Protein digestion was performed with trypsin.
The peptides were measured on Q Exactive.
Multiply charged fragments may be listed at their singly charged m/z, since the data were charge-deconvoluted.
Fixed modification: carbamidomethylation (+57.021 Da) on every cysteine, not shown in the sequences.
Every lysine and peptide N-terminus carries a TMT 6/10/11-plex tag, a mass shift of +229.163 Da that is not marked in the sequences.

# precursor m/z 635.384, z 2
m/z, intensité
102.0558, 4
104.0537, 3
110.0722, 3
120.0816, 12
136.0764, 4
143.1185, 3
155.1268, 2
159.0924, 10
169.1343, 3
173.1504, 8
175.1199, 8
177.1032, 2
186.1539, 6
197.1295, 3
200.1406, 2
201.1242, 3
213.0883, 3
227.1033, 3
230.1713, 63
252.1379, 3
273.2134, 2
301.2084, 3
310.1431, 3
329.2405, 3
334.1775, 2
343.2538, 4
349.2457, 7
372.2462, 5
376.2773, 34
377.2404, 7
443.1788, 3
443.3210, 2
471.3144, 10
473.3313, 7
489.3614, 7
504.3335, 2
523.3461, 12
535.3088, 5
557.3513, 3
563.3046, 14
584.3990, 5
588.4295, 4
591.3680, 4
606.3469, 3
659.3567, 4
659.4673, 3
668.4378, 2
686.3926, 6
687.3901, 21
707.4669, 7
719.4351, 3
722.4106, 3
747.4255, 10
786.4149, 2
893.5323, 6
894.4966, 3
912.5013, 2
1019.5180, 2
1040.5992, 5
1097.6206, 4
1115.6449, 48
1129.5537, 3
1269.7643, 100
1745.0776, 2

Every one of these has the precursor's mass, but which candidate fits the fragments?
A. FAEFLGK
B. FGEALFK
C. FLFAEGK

B, that is, FGEALFK.

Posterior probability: 85%
Fragment matches: Imm-E (102.06), Imm-F (120.08), cleaved tag (230.17), a(1)+ (349.25), y(1)+ (376.28), b(1)+ (377.24), y(2)+ (523.35), a(3)+ (535.31), b(3)+ (563.30), y(4)+ (707.47), a(5)+ (719.44), b(5)+ (747.43), y(6)+ (893.53), b(6)+ (894.50), prec+ (1269.76)